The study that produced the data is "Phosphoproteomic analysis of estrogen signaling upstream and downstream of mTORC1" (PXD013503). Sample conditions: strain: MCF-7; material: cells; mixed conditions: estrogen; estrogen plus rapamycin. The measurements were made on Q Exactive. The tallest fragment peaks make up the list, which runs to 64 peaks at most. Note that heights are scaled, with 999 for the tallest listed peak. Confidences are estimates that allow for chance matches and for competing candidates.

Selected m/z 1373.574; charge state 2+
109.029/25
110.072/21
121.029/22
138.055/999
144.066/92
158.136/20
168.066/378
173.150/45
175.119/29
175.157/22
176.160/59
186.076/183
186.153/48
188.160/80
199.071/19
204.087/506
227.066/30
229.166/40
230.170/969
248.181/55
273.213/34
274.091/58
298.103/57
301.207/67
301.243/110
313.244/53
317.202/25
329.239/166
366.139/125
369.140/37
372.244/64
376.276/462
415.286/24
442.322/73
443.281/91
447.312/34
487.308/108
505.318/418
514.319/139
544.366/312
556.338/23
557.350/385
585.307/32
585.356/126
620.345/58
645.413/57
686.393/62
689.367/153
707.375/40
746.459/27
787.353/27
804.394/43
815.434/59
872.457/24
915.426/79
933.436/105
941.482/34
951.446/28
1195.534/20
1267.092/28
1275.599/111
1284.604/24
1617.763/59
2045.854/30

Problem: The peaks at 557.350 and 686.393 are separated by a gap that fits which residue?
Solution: The gap is 129.043, which matches glutamate (E), residue mass 129.043.

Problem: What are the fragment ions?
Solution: 376.276 y1 +K[TMT6plex], 505.318 y2 +E, 620.345 y3 +D, 329.239 b1 +[TMT6plex]-V, 442.322 b2 +L, 557.350 b3 +D, 686.393 b4 +E, 815.434 b5 +E, 872.457 b6 +G, 487.308 y2-H2O, 689.367 y4-H3PO4, 804.394 y5-H3PO4, 933.436 y6-H3PO4, 1195.534 y8-H3PO4, 941.482 b7-H3PO4, 1617.763 b12-H3PO4, 301.243 a1, 230.170 cleaved tag

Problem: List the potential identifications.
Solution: [TMT6plex]-VLDEEGS[Phospho]EREFDEDS[Phospho]DEK[TMT6plex] (0.99)

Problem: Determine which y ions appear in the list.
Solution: y1, y2 and y3.

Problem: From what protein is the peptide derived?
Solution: 17S U2 SnRNP complex component HTATSF1 (HTATSF1, O43719), residues 610 to 627.